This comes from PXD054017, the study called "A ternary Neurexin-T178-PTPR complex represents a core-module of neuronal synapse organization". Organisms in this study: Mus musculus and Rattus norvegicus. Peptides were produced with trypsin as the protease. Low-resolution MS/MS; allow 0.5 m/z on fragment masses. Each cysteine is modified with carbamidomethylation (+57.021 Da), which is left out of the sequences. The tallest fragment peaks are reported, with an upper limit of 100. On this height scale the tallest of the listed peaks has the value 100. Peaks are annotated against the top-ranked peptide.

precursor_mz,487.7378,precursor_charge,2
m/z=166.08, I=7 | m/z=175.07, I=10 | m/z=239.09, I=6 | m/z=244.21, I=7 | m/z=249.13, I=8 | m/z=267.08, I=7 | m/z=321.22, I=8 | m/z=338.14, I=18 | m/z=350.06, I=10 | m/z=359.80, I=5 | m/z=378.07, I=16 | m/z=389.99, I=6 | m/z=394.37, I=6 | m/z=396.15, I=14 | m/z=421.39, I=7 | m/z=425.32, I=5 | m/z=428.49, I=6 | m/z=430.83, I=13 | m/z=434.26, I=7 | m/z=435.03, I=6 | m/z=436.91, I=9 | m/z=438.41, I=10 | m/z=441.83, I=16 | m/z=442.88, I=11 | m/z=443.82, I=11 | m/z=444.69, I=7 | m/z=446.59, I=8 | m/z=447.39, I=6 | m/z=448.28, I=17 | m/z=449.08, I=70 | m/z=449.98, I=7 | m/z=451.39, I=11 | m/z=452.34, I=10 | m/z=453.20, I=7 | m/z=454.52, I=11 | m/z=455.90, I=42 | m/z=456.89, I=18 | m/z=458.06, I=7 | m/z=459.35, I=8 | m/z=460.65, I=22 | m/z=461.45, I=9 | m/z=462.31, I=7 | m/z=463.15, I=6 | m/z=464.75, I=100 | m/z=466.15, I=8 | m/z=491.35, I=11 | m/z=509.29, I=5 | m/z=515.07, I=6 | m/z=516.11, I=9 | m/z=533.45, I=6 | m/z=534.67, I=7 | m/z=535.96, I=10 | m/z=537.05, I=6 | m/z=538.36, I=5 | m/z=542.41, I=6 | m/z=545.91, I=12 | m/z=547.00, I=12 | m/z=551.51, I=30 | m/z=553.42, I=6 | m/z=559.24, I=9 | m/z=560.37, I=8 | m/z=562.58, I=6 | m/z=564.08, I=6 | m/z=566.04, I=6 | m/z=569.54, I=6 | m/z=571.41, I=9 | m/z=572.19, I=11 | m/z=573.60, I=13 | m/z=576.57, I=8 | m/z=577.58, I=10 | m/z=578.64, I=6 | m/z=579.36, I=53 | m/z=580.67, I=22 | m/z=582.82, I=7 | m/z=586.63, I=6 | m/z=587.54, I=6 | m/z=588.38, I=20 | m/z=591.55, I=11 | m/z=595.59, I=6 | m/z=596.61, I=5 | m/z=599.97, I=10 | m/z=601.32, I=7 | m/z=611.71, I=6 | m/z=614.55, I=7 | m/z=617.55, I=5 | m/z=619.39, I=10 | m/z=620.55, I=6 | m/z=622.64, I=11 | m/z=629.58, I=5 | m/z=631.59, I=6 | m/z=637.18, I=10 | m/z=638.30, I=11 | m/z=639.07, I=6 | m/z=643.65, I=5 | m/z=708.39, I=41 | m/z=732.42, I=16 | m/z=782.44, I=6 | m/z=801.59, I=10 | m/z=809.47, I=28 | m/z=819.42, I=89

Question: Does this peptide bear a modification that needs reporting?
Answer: Yes, as follows: formylation on the N-terminus.

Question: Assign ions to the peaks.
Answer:
m/z 175.07: y1 +R
m/z 338.14: y2 +Y
m/z 579.36: y4 +LQ
m/z 708.39: y5 +E
m/z 809.47: y6 +T
m/z 166.08: b1 +[+27.9949]-H
m/z 267.08: b2 +T
m/z 396.15: b3 +E
m/z 509.29: b4 +L
m/z 321.22: y2-NH3
m/z 448.28: y3-H2O
m/z 249.13: b2-H2O
m/z 378.07: b3-H2O
m/z 619.39: b5-H2O
m/z 782.44: b6-H2O
m/z 239.09: a2

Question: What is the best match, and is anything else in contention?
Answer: {"[+27.9949]-HTELQYR": "fairly confident"}